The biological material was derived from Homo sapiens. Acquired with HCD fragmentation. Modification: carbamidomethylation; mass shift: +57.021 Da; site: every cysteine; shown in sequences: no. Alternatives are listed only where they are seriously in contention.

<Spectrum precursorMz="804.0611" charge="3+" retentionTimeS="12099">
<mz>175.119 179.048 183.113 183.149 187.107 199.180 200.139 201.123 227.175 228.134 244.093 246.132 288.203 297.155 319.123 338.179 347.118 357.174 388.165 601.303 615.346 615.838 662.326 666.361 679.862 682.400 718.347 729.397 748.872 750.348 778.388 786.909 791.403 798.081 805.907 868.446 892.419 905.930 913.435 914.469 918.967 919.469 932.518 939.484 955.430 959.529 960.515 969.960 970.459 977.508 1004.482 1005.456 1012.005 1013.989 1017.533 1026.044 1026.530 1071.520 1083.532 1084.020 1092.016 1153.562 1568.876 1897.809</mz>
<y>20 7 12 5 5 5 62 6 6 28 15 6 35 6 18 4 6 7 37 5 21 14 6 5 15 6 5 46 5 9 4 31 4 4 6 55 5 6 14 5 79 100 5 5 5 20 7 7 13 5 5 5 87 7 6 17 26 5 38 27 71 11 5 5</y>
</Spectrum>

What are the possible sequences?
NLCWTYDVENRPGFAAVELR
How sure: confident, 99%
Lower-ranked matches: -

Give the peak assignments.
175.119: y1
200.139: a2
228.134: b2
244.093: int. EN
288.203: y2
319.123: int. CW-CO
347.118: int. CW
388.165: b3
615.346: y11²⁺
679.862: y12²⁺
729.397: y13²⁺
778.388: y14-NH3²⁺
786.909: y14²⁺
868.446: y15²⁺
918.967: y16²⁺
919.469: y16²⁺ isotope
959.529: y9
1012.005: y17²⁺
1092.016: y18²⁺

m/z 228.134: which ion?
The ion b2 gives the peak at m/z 228.134; it corresponds to the first 2 residues (NL), charge 1+.

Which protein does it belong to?
Tyrosine-protein kinase SYK (SYK, P43405), residues 606 to 625.

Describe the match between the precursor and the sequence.
The theoretical value, m/z 804.0585, yields a relative error of +3.3 ppm.